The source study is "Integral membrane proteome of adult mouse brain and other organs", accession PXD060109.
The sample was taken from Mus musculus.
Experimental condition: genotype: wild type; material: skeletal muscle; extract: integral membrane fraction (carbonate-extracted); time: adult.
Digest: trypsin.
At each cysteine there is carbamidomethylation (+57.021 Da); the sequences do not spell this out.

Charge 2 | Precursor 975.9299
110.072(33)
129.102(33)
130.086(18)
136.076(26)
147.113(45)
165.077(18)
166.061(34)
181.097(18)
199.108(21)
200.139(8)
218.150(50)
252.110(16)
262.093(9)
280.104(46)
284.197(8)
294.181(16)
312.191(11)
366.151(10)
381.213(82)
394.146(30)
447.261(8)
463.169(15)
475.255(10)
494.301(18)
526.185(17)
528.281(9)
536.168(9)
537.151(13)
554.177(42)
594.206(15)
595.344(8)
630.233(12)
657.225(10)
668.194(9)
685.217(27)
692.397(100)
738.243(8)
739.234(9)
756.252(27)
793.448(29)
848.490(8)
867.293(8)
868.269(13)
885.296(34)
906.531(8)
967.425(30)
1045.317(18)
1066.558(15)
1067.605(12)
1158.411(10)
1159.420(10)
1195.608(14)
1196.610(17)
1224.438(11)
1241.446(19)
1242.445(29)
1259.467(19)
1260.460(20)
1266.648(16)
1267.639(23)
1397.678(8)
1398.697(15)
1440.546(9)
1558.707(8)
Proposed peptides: {"[+27.9949]-HNNCMAECLTPTIYAK": "90%"}
Mods: formylation on the N-terminus | Calculated monoisotopic mass: 1949.8434 Da | Error: +1.0 ppm | Matched intensity: 84% | Bonds covered: 15 of 15 | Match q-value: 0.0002 | From protein: Creatine kinase S-type, mitochondrial (Ckmt2, Q6P8J7) | Taxon: Mus musculus | Stretches of unproven order: none
Marked peaks: 110.072 = immonium H, 129.102 = y1-H2O, 130.086 = y1-NH3, 136.076 = immonium Y, 147.113 = y1, 166.061 = b1, 181.097 = internal TP-H2O, 199.108 = internal TP, 200.139 = y2-H2O, 218.150 = y2, 252.110 = a2, 262.093 = b2-H2O, 280.104 = b2, 294.181 = internal LTP-H2O, 312.191 = internal LTP, 366.151 = a3, 381.213 = y3, 394.146 = b3, 475.255 = internal PTIY, 494.301 = y4, 526.185 = a4, 536.168 = b4-H2O, 537.151 = b4-NH3, 554.177 = b4, 595.344 = y5, 630.233 = b10(2+), 657.225 = a5, 668.194 = b5-NH3, 685.217 = b5, 692.397 = y6, 738.243 = b6-H2O, 739.234 = b6-NH3, 756.252 = b6, 793.448 = y7, 867.293 = b7-H2O, 868.269 = b7-NH3, 885.296 = b7, 906.531 = y8, 1066.558 = y9, 1158.411 = b9, 1159.420 = b9 isotope, 1195.608 = y10, 1196.610 = y10 isotope, 1241.446 = b10-H2O, 1242.445 = b10-H2O isotope, 1259.467 = b10, 1260.460 = b10 isotope, 1266.648 = y11, 1397.678 = y12